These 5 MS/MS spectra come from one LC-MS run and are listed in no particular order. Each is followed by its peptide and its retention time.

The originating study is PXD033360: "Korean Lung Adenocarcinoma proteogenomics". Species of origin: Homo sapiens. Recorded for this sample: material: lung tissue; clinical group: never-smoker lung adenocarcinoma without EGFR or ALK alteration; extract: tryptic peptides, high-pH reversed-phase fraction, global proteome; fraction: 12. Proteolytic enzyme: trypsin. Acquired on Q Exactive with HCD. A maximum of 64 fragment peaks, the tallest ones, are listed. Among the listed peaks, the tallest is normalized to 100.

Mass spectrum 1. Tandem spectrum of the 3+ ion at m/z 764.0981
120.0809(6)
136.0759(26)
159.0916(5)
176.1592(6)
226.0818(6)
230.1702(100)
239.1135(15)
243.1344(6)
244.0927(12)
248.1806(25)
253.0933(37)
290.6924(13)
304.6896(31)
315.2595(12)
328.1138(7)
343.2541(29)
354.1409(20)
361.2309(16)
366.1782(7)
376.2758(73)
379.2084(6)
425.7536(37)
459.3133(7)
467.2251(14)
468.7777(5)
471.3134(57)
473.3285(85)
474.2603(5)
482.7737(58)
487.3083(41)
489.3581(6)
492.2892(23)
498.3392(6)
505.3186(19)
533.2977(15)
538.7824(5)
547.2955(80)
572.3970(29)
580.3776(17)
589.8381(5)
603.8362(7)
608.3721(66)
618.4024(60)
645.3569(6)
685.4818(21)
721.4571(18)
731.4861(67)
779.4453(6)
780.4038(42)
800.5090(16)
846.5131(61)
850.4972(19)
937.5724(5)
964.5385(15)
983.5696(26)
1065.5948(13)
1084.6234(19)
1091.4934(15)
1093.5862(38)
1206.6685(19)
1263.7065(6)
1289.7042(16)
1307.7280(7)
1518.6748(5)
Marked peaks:
376.2758 → y1 +K(+229.16)
505.3186 → y2 +T(+27.99)
618.4024 → y3 +I
731.4861 → y4 +I
846.5131 → y5 +D
983.5696 → y6 +H
492.2892 → y6^2
1084.6234 → y7 +T
343.2541 → b1 +(+229.16)-L
471.3134 → b2 +Q
608.3721 → b3 +H
304.6896 → b3^2
721.4571 → b4 +L
361.2309 → b4^2
850.4972 → b5 +E
425.7536 → b5^2
964.5385 → b6 +N
482.7737 → b6^2
1093.5862 → b7 +E
547.2955 → b7^2
1206.6685 → b8 +L
603.8362 → b8^2
780.4038 → b11^2 +THD
487.3083 → y2-H2O
474.2603 → b6-NH3^2
538.7824 → b7-NH3^2
1289.7042 → b9-H2O
645.3569 → b9-H2O^2
315.2595 → a1
580.3776 → a3
1065.5948 → a7
226.0818 → internal-EN-H2O
239.1135 → internal-TH
243.1344 → internal-LE
244.0927 → internal-EN
253.0933 → internal-HD
354.1409 → internal-THD
366.1782 → internal-HDI
379.2084 → internal-QHL
467.2251 → internal-LTHD
230.1702 → whole tag
First choice: (+229.16)-LQHLENELTHDIIT(+27.99)K(+229.16) (prob. 90%)
tR = 145.0 min

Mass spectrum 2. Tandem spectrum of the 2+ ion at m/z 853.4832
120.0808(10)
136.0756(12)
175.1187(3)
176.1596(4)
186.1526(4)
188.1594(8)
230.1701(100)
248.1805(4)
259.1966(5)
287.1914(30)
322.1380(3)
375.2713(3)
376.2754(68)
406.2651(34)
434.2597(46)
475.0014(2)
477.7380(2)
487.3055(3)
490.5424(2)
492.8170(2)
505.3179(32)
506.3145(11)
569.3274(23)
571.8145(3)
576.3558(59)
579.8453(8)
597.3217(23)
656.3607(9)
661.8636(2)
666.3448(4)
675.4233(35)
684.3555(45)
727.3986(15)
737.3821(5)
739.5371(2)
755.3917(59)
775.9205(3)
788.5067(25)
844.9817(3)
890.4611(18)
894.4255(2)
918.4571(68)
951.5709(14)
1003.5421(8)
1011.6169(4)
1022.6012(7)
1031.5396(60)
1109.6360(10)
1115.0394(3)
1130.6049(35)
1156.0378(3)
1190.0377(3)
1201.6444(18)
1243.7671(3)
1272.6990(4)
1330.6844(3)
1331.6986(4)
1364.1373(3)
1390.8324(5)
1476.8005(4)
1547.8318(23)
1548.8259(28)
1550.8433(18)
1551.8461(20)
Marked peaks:
376.2754 → y1 +K(+229.16)
505.3179 → y2 +E
576.3558 → y3 +A
675.4233 → y4 +V
788.5067 → y5 +L
951.5709 → y6 +Y
1022.6012 → y7 +A
1109.6360 → y8 +S
1272.6990 → y9 +Y
287.1914 → b1 +(+229.16)-G
434.2597 → b2 +F
597.3217 → b3 +Y
684.3555 → b4 +S
755.3917 → b5 +A
918.4571 → b6 +Y
1031.5396 → b7 +L
1130.6049 → b8 +V
1201.6444 → b9 +A
1330.6844 → b10 +E
487.3055 → y2-H2O
666.3448 → b4-H2O
737.3821 → b5-H2O
259.1966 → a1
406.2651 → a2
569.3274 → a3
656.3607 → a4
727.3986 → a5
890.4611 → a6
1003.5421 → a7
322.1380 → internal-YSA
120.0808 → immonium F
136.0756 → immonium Y
230.1701 → whole tag
1331.6986 → b10 isotope
First choice: (+229.16)-GFYSAYLVAEK(+229.16) (prob. 99%)
tR = 147.3 min

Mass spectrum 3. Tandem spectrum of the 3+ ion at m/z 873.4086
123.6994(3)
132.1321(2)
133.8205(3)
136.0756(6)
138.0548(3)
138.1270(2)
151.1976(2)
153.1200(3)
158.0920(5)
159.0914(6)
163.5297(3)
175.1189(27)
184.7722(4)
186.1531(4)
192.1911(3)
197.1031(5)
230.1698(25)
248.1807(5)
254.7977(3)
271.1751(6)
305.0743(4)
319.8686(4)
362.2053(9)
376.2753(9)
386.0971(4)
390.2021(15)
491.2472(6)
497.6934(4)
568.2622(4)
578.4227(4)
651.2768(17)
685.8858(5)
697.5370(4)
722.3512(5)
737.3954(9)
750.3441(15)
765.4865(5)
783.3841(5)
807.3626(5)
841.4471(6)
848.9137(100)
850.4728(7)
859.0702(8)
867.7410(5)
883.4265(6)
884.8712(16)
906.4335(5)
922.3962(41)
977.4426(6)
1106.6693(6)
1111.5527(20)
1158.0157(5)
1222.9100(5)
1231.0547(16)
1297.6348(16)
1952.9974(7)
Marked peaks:
175.1189 → y1 +R
737.3954 → y6
850.4728 → y7 +I
1111.5527 → y9 +TC(+57.02)
1297.6348 → y10 +W
848.9137 → y14^2
906.4335 → y15^2 +N(+0.98)
390.2021 → b1 +(+229.16)-C(+57.02)
491.2472 → b2 +T
651.2768 → b3 +C(+57.02)
750.3441 → b4 +V
807.3626 → b5 +G
922.3962 → b6 +N(+0.98)
568.2622 → b8^2 +GR
884.8712 → b13^2
158.0920 → y1-NH3
271.1751 → y2-NH3
362.2053 → a1
722.3512 → a4
867.7410 → parent-NH3^3
136.0756 → immonium Y
159.0914 → immonium W
230.1698 → whole tag
First choice: (+229.16)-C(+57.02)TC(+57.02)VGN(+0.98)GRGEWTC(+57.02)IAYSQLR (prob. 99%)
tR = 133.6 min

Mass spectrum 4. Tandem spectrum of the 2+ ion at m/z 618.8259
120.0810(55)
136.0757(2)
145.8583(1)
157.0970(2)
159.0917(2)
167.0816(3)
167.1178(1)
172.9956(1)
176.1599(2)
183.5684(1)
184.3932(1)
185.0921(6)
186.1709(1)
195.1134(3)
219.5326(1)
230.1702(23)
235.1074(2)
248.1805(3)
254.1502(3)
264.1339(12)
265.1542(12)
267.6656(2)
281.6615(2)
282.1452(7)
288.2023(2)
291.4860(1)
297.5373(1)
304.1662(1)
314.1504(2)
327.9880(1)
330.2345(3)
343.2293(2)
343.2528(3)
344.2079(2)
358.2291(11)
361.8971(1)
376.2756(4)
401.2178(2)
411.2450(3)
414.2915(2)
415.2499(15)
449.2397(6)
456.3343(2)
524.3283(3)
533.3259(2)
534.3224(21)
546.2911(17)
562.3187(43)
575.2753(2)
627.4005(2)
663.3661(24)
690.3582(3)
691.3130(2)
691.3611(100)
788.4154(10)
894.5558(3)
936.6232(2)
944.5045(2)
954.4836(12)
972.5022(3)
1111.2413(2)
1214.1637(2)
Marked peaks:
265.1542 → y2 +FV
449.2397 → y4 +PS
546.2911 → y5 +P
358.2291 → b1 +(+229.16)-Q
415.2499 → b2 +G
562.3187 → b3 +F
691.3611 → b4 +E
788.4154 → b5 +P
972.5022 → b7 +PS
954.4836 → b7-H2O
330.2345 → a1
534.3224 → a3
663.3661 → a4
944.5045 → a7
157.0970 → internal-PS-CO
167.0816 → internal-PS-H2O
167.1178 → internal-PP-CO
185.0921 → internal-PS
195.1134 → internal-PP
235.1074 → internal-SF
264.1339 → internal-PPS-H2O
282.1452 → internal-PPS
120.0810 → immonium F
230.1702 → whole tag
First choice: (+229.16)-QGFEPPSFV (prob. 99%)
tR = 156.8 min

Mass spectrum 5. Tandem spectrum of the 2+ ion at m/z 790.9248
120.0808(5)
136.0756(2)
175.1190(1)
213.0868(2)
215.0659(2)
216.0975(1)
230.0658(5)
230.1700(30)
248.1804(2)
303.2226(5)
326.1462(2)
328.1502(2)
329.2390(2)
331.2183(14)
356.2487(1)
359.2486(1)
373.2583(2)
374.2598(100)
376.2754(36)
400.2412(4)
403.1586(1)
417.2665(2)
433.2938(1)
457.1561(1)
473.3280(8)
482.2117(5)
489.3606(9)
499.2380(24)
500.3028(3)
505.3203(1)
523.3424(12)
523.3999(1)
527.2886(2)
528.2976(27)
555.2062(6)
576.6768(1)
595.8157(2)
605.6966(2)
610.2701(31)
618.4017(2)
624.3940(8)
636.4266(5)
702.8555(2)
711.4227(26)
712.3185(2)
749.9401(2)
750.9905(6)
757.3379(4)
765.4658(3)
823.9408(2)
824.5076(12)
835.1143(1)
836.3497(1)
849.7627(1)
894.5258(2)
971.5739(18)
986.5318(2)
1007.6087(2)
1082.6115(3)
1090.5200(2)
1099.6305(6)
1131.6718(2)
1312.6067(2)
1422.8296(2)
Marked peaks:
376.2754 → y1 +K(+229.16)
523.3424 → y2 +F
624.3940 → y3 +T
711.4227 → y4 +S
824.5076 → y5 +L
971.5739 → y6 +F
1099.6305 → y7 +Q
331.2183 → b1 +(+229.16)-T
482.2117 → b2 +C(+47.98)
610.2701 → b3 +Q
757.3379 → b4 +F
359.2486 → y1-NH3
1082.6115 → y7-NH3
303.2226 → a1
120.0808 → immonium F
230.1700 → whole tag
First choice: (+229.16)-TC(+47.98)QFLSTFK(+229.16) (prob. 90%)
tR = 162.0 min